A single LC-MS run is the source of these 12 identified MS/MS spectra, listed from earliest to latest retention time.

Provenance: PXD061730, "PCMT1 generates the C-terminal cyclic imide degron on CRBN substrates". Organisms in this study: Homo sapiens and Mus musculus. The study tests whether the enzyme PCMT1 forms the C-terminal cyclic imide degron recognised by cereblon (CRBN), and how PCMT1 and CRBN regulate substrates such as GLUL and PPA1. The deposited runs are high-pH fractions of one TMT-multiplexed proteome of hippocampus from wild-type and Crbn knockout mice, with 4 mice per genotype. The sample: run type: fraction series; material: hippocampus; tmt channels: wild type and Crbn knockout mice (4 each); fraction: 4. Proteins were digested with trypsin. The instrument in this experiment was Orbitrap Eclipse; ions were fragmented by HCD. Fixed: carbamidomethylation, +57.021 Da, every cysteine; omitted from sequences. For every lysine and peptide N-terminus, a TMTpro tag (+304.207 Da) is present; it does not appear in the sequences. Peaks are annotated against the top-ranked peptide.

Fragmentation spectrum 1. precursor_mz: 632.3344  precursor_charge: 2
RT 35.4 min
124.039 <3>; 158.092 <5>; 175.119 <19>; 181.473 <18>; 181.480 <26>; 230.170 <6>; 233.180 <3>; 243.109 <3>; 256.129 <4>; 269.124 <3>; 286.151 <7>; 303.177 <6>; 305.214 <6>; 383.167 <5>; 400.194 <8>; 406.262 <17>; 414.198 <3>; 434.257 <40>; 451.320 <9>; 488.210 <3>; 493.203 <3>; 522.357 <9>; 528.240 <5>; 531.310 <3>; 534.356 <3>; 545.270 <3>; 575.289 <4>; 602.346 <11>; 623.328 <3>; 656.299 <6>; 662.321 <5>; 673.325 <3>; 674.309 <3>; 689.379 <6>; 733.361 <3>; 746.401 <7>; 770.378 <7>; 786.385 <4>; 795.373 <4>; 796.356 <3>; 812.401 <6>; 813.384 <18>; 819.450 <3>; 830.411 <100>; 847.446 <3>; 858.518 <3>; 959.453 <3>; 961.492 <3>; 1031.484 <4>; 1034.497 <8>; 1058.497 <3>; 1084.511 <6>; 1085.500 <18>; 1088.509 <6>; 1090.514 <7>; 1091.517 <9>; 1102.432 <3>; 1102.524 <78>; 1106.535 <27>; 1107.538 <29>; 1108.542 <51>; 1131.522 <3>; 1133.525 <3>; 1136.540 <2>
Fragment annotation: y1+ +R at 175.119; y2+ +Q at 303.177; y5+ +GTN at 575.289; y6+ +S at 662.321; y7+ +A at 733.361; y8+ +P at 830.411; b1+ +E at 434.257; b2+ +P at 531.310; b3+ +A at 602.346; b4+ +S at 689.379; b5+ +G at 746.401; b6+ +T at 847.446; b7+ +N at 961.492; y1-NH3+ at 158.092; y2-NH3+ at 286.151; y3-NH3+ at 400.194; y8-H2O+ at 812.401; y8-NH3+ at 813.384; a1+ at 406.262; a6+ at 819.450; parent-H2O++ at 623.328; NQ internal at 243.109; PAS internal at 256.129; PASGT internal at 414.198; PASGTN internal at 528.240; whole tag at 305.214
Proposed sequence: EPASGTNQR (firm, 99%)
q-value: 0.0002

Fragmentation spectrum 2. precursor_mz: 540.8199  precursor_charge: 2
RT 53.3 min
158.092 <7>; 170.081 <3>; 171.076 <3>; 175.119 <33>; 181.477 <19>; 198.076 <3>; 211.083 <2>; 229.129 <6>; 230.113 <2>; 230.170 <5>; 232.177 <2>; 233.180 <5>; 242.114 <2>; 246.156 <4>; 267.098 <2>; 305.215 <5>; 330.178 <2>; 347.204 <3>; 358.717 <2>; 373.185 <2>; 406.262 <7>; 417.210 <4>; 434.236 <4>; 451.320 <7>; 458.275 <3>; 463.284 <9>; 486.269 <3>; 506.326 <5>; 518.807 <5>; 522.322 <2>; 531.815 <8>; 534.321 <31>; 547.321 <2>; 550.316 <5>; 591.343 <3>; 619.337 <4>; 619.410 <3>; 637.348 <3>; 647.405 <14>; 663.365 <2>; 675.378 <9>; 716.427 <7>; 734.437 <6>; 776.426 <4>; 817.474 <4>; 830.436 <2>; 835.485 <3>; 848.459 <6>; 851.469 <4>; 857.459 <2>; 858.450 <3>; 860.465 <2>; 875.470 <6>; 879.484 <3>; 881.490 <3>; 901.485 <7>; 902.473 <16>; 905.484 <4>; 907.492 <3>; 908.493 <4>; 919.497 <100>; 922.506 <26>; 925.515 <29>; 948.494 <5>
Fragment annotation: y1+ +R at 175.119; y2+ +A at 246.156; y3+ +T at 347.204; y4+ +S at 434.236; y5+ +I at 547.321; y7+ +GA at 675.378; b1+ +T at 406.262; b2+ +G at 463.284; b3+ +A at 534.321; b4+ +I at 647.405; b5+ +S at 734.437; b6+ +T at 835.485; y1-NH3+ at 158.092; y2-NH3+ at 229.129; y3-NH3+ at 330.178; y4-NH3+ at 417.210; b5-H2O+ at 716.427; b6-H2O+ at 817.474; a3+ at 506.326; a4+ at 619.410; parent-H2O++ at 531.815; whole tag at 305.215
Proposed sequence: TGAISTAR (firm, 99%)
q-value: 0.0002

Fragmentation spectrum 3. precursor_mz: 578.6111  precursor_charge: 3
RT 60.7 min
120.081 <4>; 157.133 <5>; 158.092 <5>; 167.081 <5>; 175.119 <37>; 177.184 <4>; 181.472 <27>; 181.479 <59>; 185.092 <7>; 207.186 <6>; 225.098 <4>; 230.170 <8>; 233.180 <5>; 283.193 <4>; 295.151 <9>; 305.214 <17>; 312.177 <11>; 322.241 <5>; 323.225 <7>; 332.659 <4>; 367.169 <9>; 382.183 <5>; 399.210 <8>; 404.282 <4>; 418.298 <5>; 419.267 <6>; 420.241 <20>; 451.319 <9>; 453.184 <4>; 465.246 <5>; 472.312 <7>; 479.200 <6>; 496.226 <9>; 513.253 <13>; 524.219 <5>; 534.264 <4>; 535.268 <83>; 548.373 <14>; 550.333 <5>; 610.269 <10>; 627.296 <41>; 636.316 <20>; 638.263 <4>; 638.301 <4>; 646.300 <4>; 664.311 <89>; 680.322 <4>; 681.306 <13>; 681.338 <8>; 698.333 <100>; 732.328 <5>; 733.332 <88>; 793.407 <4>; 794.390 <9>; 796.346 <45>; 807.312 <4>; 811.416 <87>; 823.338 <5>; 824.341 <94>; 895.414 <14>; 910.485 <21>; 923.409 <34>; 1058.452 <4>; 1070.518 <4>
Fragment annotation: y1+ +R at 175.119; y2+ +H at 312.177; y3+ +S at 399.210; y4+ +N at 513.253; y5+ +N at 627.296; y6+ +A at 698.333; y7+ +L at 811.416; y8+ +V at 910.485; y9+ +C at 1070.518; b1+ +D at 420.241; b2+ +D at 535.268; b3+ +E at 664.311; b4+ +C at 824.341; b5+ +V at 923.409; y1-NH3+ at 158.092; y2-NH3+ at 295.151; y3-NH3+ at 382.183; y4-NH3+ at 496.226; y5-NH3+ at 610.269; y6-H2O+ at 680.322; y6-NH3+ at 681.306; y7-H2O+ at 793.407; y7-NH3+ at 794.390; b3-H2O+ at 646.300; a3+ at 636.316; a4+ at 796.346; a5+ at 895.414; SH internal at 225.098; NNSH internal at 453.184; whole tag at 305.214
Proposed sequence: DDECVLANNSHR (firm, 99%)
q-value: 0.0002

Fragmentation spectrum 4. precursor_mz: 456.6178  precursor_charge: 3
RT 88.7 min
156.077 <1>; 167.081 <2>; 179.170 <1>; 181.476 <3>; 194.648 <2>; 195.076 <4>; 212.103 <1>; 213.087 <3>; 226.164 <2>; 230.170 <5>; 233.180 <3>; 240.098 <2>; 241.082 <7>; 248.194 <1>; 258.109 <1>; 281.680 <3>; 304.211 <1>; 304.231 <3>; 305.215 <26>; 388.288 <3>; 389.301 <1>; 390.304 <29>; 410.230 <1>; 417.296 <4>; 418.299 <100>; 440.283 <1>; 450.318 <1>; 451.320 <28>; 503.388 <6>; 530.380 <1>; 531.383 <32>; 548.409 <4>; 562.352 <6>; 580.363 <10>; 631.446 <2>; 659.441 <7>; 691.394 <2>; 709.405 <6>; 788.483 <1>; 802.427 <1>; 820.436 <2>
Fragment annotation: y1+ +K at 451.320; y1++ at 226.164; y2+ +E at 580.363; y3+ +E at 709.405; b1+ +L at 418.299; b2+ +I at 531.383; b4+ +GA at 659.441; b5+ +E at 788.483; y2-H2O+ at 562.352; y2-H2O++ at 281.680; y3-H2O+ at 691.394; y5-NH3+ at 820.436; y5-H2O++ at 410.230; a1+ at 390.304; a2+ at 503.388; a4+ at 631.446; GAE-H2O internal at 240.098; GAE internal at 258.109; whole tag at 305.215
Proposed sequence: LIGAEEK (good, 85%) or LLGAEEK (speculative, 5%)

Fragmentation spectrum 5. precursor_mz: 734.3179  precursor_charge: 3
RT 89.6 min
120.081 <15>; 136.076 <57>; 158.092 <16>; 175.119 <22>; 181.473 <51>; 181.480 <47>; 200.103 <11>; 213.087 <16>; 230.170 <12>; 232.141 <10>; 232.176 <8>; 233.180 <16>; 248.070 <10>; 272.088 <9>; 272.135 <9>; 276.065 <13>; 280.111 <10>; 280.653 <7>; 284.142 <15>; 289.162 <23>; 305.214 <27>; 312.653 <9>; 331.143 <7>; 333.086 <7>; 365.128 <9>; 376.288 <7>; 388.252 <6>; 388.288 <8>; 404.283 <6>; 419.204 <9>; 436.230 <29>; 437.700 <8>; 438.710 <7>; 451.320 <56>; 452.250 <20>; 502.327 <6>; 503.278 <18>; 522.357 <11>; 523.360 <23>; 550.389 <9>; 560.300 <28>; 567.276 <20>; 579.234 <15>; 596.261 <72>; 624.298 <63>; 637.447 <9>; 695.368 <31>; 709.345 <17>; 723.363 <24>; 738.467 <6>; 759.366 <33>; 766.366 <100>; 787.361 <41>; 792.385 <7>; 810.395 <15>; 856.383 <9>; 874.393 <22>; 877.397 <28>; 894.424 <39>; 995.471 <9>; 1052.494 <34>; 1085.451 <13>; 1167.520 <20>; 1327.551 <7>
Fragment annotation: y1+ +R at 175.119; y2+ +G at 232.141; y3+ +G at 289.162; y4+ +F at 436.230; y5+ +C at 596.261; y6+ +I at 709.345; y7+ +G at 766.366; y8+ +Q at 894.424; y9+ +T at 995.471; y10+ +G at 1052.494; y11+ +D at 1167.520; y12+ +C at 1327.551; b1+ +M(ox) at 452.250; b2+ +D at 567.276; b3+ +G at 624.298; b4+ +Y at 787.361; b5+ +S at 874.393; y1-NH3+ at 158.092; y3-NH3+ at 272.135; y4-NH3+ at 419.204; y5-NH3+ at 579.234; y8-NH3+ at 877.397; b2-CH4SO+ at 503.278; b3-CH4SO+ at 560.300; b4-CH4SO+ at 723.363; b5-CH4SO+ at 810.395; b5-H2O+ at 856.383; b7-CH4SO+ at 1085.451; a4+ at 759.366; SC internal at 248.070; CD internal at 276.065; GIC internal at 331.143; CDG internal at 333.086; CFG internal at 365.128; F immonium at 120.081; Y immonium at 136.076; whole tag at 305.214
Proposed sequence: M(ox)DGYSCDGTQGICFGGR (firm, 99%)
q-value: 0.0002

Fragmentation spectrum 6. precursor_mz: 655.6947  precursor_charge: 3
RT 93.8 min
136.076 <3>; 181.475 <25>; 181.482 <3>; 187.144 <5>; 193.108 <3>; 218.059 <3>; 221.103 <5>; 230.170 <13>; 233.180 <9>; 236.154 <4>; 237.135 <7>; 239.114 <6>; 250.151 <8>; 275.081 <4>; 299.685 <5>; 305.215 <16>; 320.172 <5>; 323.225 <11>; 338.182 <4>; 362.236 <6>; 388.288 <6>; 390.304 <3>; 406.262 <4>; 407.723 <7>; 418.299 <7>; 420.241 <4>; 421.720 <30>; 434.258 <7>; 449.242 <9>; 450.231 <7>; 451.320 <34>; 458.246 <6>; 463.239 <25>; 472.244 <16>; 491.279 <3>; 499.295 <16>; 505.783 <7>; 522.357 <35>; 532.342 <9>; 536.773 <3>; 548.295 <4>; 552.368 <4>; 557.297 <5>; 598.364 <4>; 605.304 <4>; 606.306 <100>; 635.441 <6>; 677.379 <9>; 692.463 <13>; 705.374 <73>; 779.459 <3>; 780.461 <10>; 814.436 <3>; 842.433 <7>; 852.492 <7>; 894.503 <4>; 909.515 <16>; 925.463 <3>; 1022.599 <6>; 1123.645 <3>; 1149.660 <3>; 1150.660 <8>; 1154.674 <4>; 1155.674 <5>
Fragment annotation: y1+ +K at 451.320; y2+ +A at 522.357; y3+ +I at 635.441; y4+ +G at 692.463; y5+ +C at 852.492; y6+ +G at 909.515; y7+ +L at 1022.599; y8+ +T at 1123.645; b1+ +E at 434.258; b2+ +G at 491.279; b3+ +D at 606.306; b4+ +V at 705.374; b5+ +H at 842.433; b5++ at 421.720; b6++ +T at 472.244; b8++ +LG at 557.297; b6-H2O+ at 925.463; b6-H2O++ at 463.239; b8-H2O++ at 548.295; a1+ at 406.262; a4+ at 677.379; a5+ at 814.436; GC internal at 218.059; HT-H2O internal at 221.103; VH internal at 237.135; HT internal at 239.114; GCG internal at 275.081; VHT-H2O internal at 320.172; VHT internal at 338.182; whole tag at 305.215
Proposed sequence: EGDVHTLGCGIAK (firm, 99%)
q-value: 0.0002

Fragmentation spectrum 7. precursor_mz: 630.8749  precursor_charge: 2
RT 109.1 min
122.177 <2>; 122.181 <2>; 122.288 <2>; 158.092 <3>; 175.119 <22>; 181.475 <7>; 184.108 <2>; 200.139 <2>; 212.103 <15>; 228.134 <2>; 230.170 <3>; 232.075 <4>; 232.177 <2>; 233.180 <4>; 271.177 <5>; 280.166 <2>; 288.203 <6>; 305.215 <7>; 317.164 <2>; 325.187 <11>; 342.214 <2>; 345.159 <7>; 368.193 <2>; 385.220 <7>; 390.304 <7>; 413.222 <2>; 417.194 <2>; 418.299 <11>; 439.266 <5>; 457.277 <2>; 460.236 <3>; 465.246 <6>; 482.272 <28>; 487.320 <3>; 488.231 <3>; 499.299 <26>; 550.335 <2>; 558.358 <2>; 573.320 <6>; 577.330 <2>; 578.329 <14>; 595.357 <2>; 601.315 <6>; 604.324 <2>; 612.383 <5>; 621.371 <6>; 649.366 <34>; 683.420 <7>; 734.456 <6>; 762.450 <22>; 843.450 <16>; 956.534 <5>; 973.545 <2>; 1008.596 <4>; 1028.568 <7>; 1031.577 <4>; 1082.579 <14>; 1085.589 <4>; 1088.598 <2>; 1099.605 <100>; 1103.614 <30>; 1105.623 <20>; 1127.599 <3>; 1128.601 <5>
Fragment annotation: y1+ +R at 175.119; y2+ +L at 288.203; y4+ +PN at 499.299; y5+ +I at 612.383; y6+ +A at 683.420; y6++ at 342.214; y7+ +C at 843.450; b1+ +L at 418.299; b2+ +C at 578.329; b3+ +A at 649.366; b4+ +I at 762.450; b6+ +PN at 973.545; y1-NH3+ at 158.092; y2-NH3+ at 271.177; y3-NH3+ at 385.220; y4-NH3+ at 482.272; y5-NH3+ at 595.357; a1+ at 390.304; a2+ at 550.335; a3+ at 621.371; a4+ at 734.456; PN-CO internal at 184.108; NL-CO internal at 200.139; PN internal at 212.103; NL internal at 228.134; CA internal at 232.075; IPN internal at 325.187; CAI internal at 345.159; whole tag at 305.215
Proposed sequence: LCAIPNLR (firm, 99%)
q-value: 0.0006

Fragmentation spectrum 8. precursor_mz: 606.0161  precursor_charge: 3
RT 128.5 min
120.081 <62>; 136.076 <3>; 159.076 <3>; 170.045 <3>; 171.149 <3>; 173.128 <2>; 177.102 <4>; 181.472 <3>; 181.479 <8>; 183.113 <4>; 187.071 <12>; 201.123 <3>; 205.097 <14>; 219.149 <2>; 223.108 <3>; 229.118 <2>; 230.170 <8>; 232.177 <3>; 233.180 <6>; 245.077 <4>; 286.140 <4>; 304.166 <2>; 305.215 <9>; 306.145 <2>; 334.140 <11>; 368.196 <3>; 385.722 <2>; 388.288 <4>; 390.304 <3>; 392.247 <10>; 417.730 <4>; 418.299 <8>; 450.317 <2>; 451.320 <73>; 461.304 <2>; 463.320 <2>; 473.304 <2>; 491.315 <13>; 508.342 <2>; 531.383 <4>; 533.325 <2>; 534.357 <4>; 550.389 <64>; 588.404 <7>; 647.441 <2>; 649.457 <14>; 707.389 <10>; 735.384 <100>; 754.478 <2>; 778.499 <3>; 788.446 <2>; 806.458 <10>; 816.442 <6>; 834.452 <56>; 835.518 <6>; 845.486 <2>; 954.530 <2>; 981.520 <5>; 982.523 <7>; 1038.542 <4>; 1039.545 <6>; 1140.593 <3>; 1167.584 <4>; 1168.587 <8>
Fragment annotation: y1+ +K at 451.320; y2+ +V at 550.389; y3+ +V at 649.457; y4+ +E at 778.499; y5+ +G at 835.518; b1+ +S at 392.247; b2+ +V at 491.315; b4+ +DE at 735.384; b5+ +V at 834.452; b6+ +F at 981.520; b7+ +G at 1038.542; b8+ +E at 1167.584; b2-H2O+ at 473.304; b5-H2O+ at 816.442; a2+ at 463.320; a4+ at 707.389; a5+ at 806.458; GE-CO internal at 159.076; FG-CO internal at 177.102; GE internal at 187.071; EV-CO internal at 201.123; FG internal at 205.097; EV internal at 229.118; DE internal at 245.077; GEV internal at 286.140; VFG internal at 304.166; FGE internal at 334.140; F immonium at 120.081; whole tag at 305.215
Proposed sequence: SVDEVFGEVVK (firm, 99%)
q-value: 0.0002

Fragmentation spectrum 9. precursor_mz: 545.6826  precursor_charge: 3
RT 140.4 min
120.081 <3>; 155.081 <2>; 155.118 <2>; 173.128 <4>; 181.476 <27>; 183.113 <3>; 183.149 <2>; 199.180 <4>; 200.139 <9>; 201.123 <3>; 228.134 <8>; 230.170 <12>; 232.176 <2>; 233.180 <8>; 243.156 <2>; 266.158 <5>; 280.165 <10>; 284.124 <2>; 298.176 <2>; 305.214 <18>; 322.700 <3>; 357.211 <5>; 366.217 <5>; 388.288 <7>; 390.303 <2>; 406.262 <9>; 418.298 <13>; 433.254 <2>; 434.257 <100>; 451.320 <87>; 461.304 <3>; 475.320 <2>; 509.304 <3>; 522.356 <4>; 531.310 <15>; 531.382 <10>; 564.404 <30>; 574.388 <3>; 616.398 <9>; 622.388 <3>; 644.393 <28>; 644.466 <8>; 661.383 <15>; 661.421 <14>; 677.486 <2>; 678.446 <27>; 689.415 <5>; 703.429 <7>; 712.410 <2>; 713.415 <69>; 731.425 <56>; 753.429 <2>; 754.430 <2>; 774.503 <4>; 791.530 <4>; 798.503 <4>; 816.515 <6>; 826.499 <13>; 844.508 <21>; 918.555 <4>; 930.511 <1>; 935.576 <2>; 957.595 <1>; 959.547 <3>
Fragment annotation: y1+ +K at 451.320; y2+ +L at 564.404; y3+ +N at 678.446; y4+ +I at 791.530; b1+ +E at 434.257; b2+ +P at 531.310; b3+ +L at 644.393; b4+ +S at 731.425; b5+ +L at 844.508; b6+ +I at 957.595; y3-NH3+ at 661.421; y4-NH3+ at 774.503; b4-H2O+ at 713.415; b5-H2O+ at 826.499; a1+ at 406.262; a3+ at 616.398; a4+ at 703.429; a5+ at 816.515; LS-CO internal at 173.128; LS-H2O internal at 183.113; IN-CO internal at 200.139; LS internal at 201.123; IN internal at 228.134; PLS-H2O internal at 280.165; PLS internal at 298.176; whole tag at 305.214
Proposed sequence: EPLSLINLK (firm, 99%)
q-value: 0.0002

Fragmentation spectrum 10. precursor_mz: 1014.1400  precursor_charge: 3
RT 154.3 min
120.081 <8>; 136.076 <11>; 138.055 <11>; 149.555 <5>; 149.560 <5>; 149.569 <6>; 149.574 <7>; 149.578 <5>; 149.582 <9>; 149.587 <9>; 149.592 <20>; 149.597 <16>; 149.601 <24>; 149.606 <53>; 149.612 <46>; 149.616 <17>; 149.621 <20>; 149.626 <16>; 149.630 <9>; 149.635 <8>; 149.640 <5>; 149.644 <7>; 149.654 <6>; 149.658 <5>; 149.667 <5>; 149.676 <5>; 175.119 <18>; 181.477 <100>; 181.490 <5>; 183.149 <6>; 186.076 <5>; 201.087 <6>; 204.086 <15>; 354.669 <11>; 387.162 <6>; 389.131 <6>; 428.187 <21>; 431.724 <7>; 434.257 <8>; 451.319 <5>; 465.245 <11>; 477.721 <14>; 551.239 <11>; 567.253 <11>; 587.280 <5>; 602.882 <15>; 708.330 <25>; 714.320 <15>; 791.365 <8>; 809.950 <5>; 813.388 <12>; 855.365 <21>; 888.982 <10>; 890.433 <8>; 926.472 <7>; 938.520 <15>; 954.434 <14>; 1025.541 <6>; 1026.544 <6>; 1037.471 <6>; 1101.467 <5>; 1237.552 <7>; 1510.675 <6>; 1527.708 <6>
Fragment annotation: y1+ +R at 175.119; y4+ +YND at 567.253; y5+ +F at 714.320; y6+ +V at 813.388; y7+ +L at 926.472; y8+ +V at 1025.541; y13+ at 1527.708; b1+ +C at 465.245; b3+ +QD at 708.330; b4+ +M(ox) at 855.365; b5+ +V at 954.434; b6+ +M(ox) at 1101.467; y3-NH3+ at 387.162; y13-NH3+ at 1510.675; b4-CH4SO+ at 791.365; b5-CH4SO+ at 890.433; b6-CH4SO+ at 1037.471; b8-CH4SO+ at 1237.552; SGED internal at 389.131; F immonium at 120.081; Y immonium at 136.076; y8+ iso1 at 1026.544
Proposed sequence: CQDM(ox)VM(ox)AELVNSGEDVLVFYNDR (firm, 99%)
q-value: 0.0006

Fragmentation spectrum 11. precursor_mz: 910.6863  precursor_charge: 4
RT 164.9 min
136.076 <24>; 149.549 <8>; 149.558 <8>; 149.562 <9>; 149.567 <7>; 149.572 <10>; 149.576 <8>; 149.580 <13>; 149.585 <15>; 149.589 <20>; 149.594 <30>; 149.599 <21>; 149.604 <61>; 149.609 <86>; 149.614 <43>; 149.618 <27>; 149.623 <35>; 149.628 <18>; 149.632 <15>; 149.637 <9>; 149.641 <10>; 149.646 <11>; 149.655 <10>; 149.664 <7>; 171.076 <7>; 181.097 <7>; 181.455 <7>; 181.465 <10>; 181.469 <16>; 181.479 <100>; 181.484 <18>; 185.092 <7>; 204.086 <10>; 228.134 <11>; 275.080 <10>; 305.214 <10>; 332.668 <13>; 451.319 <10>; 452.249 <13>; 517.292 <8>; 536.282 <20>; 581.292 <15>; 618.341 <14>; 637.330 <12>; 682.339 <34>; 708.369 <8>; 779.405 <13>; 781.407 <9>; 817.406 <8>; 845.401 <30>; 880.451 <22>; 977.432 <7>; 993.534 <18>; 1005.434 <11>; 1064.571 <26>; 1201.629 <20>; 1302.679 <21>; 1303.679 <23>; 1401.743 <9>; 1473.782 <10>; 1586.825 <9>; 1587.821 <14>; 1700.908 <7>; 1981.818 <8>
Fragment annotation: y4+ at 536.282; y5+ +T at 637.330; y6+ +A at 708.369; y7+ +A at 779.405; y8+ +T at 880.451; y9+ +L at 993.534; y10+ +A at 1064.571; y11+ +H at 1201.629; y12+ +T at 1302.679; y13+ +V at 1401.743; y15+ +NA at 1586.825; b1+ +M(ox) at 452.249; b2+ +E at 581.292; b3+ +T at 682.339; b4+ +Y at 845.401; b5+ +C at 1005.434; b2-CH4SO+ at 517.292; b3-CH4SO+ at 618.341; b4-CH4SO+ at 781.407; a4+ at 817.406; a5+ at 977.432; Y immonium at 136.076; whole tag at 305.214; y12+ iso1 at 1303.679; y15+ iso1 at 1587.821
Proposed sequence: M(ox)ETYCNSGSTDTSSVINAVTHALTAATPYTR (firm, 99%)
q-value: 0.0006

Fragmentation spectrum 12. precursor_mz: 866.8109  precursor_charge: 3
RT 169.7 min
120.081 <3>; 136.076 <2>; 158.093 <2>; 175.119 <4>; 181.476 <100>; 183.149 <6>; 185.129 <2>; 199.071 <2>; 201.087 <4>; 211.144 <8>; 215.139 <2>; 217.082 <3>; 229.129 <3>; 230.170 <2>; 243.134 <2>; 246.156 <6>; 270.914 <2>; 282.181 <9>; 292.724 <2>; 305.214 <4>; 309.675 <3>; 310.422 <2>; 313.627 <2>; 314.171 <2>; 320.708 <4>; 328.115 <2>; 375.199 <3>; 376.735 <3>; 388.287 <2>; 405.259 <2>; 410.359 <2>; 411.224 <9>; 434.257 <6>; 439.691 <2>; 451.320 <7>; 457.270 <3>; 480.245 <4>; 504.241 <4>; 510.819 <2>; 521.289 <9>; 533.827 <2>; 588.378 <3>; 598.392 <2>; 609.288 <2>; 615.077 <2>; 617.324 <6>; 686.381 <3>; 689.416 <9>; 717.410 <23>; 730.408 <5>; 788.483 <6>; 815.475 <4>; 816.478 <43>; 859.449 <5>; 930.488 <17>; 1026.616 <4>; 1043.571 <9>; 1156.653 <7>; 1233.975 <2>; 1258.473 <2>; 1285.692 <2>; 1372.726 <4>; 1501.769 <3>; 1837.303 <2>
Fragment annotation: y1+ +R at 175.119; y2+ +A at 246.156; y3+ +E at 375.199; y4+ +E at 504.241; y5+ +L at 617.324; y6+ +I at 730.408; y7+ +E at 859.449; y8+ +A at 930.488; y9+ +L at 1043.571; y10+ +L at 1156.653; y11+ +E at 1285.692; y12+ +S at 1372.726; y13+ +E at 1501.769; b1+ +E at 434.257; b2+ +S at 521.289; b4+ +PV at 717.410; b5+ +V at 816.478; b7+ +PL at 1026.616; y1-NH3+ at 158.093; y2-NH3+ at 229.129; a4+ at 689.416; a5+ at 788.483; PL-CO internal at 183.149; LA internal at 185.129; ES-H2O internal at 199.071; AE internal at 201.087; PL internal at 211.144; EL-CO internal at 215.139; ES internal at 217.082; EL internal at 243.134; PLA internal at 282.181; LAE internal at 314.171; PLAE internal at 411.224; whole tag at 305.214
Proposed sequence: ESPVVPLAESELLAEILEEAR (firm, 99%)
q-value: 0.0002